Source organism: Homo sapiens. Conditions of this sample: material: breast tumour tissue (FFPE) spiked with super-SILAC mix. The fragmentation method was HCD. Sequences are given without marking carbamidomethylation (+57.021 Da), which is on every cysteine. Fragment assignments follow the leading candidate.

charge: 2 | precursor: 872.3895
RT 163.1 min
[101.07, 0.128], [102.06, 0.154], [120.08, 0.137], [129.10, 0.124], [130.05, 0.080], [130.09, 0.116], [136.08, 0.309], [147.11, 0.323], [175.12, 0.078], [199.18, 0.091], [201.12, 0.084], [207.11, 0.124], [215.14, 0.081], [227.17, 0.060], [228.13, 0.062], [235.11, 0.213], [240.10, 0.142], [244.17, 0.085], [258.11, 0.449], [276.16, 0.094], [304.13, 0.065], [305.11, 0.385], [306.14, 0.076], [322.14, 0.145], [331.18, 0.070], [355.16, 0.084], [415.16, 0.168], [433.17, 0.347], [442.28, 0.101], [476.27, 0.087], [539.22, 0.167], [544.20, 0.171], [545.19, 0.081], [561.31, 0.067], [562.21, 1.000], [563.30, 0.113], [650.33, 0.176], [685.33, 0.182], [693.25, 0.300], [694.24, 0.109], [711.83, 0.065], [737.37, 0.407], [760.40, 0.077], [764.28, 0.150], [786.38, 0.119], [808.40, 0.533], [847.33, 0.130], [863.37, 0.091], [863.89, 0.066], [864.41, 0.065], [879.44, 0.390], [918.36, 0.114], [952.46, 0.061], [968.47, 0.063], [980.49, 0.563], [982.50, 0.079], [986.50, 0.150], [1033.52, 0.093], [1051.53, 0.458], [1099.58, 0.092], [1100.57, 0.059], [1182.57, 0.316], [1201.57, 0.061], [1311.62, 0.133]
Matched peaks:
- 147.11: y(1)
- 276.16: y(2)
- 476.27: y(4)
- 563.30: y(5)
- 650.33: y(6)
- 737.37: y(7)
- 808.40: y(8)
- 879.44: y(9)
- 980.49: y(10)
- 1051.53: y(11)
- 1182.57: y(12)
- 1311.62: y(13)
- 433.17: b(3)
- 562.21: b(4)
- 693.25: b(5)
- 764.28: b(6)
- 129.10: y(1)-H2O
- 130.09: y(1)-NH3
- 1033.52: y(11)-H2O
- 415.16: b(3)-H2O
- 544.20: b(4)-H2O
- 545.19: b(4)-NH3
- 847.33: b(7)-H2O
- 918.36: b(8)-H2O
- 201.12: internal SL
- 304.13: internal MAT
- 102.06: Imm-E
- 120.08: Imm-F
Candidates:
- [Acetyl]-FENEMATAASSSSLEK, 99%
Modifications: acetylation on the N-terminus; Elemental formula: C72H114N18O30S; Calculated mass: 1742.7669 Da; Error: -1.4 ppm; Matched intensity: 61%; Cleavages seen: 12 of 15; Residues the ladder does not order: F1-N3, S13-L14